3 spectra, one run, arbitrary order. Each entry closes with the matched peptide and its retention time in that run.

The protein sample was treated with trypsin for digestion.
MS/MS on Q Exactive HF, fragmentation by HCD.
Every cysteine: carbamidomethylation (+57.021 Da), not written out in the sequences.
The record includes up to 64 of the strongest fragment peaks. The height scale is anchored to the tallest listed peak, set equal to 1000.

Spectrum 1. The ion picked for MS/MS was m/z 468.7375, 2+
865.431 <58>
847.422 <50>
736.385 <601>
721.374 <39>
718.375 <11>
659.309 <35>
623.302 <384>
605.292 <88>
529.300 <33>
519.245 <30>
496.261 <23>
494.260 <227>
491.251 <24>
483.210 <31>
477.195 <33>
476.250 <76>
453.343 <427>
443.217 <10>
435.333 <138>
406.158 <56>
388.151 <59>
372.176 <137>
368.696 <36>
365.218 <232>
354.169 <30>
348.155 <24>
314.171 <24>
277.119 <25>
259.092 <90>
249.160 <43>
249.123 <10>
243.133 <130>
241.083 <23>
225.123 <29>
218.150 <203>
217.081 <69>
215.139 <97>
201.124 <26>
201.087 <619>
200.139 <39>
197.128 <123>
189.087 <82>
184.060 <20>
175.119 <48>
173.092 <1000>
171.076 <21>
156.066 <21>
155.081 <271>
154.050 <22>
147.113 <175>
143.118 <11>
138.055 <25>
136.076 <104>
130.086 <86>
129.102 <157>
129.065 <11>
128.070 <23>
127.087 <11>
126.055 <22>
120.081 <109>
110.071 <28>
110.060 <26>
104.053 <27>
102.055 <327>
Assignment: AEIEEFAK
Reliability: 99%
Fragment annotation: a2 = 173.092; b2 = 201.087; y6 = 736.385; y5 = 623.302; imm(E) = 102.055; y3 = 365.218; y4 = 494.260; y2 = 218.150; y1 = 147.113; y1-H2O = 129.102; int(EIE) = 372.176; int(EI) = 243.133; imm(F) = 120.081; int(EI-CO) = 215.139; int(EE) = 259.092; y5-H2O = 605.292; y1-NH3 = 130.086; y4-H2O = 476.250; int(EEF-H2O) = 388.151; y7 = 865.431; int(EEF) = 406.158; y7-H2O = 847.422; y2-H2O = 200.139; y6(2+) = 368.696; int(EEFA) = 477.195; int(IEEF) = 519.245; int(EI-H2O) = 225.123; y2-NH3 = 201.124; int(EF) = 277.119; int(EFA) = 348.155; b3 = 314.171; int(EE-H2O) = 241.083; y6-H2O = 718.375; b4 = 443.217; int(EF-CO) = 249.123
RT (min): 50.9

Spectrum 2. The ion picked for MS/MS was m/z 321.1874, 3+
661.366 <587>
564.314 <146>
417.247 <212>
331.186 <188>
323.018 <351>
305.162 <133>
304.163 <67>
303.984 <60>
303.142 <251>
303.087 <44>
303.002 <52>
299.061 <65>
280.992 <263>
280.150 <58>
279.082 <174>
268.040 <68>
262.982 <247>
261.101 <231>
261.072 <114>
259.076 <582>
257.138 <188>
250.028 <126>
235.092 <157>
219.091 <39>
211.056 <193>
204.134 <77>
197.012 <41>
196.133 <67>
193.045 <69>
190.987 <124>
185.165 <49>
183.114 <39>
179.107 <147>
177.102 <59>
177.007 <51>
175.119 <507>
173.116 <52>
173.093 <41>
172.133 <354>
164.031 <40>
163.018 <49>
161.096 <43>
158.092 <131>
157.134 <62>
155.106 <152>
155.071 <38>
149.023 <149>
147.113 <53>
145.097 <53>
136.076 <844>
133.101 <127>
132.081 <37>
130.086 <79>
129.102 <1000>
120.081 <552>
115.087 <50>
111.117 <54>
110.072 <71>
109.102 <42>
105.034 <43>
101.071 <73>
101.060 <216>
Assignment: TAKPFLER
Reliability: 99%
Fragment annotation: y5 = 661.366; imm(F) = 120.081; y1 = 175.119; y3 = 417.247; y5(2+) = 331.186; y4 = 564.314; y1-NH3 = 158.092; y2 = 304.163; a2 = 145.097; b2 = 173.093
RT (min): 40.3

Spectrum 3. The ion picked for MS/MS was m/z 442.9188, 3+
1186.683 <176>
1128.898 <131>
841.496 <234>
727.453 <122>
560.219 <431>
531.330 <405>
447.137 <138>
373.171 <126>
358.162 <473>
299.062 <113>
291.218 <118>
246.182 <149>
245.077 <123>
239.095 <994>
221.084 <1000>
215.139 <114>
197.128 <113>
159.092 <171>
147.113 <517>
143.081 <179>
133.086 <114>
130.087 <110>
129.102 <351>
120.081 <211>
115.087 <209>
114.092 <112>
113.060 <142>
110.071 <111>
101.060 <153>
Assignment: AAETLGGPVWVVK
Reliability: 99%
Fragment annotation: y1 = 147.113; y4 = 531.330; y1-H2O = 129.102; y8 = 841.496; a2 = 115.087; b2 = 143.081; imm(W) = 159.092; y2 = 246.182; b4 = 373.171; y6 = 727.453; y1-NH3 = 130.087
RT (min): 102.0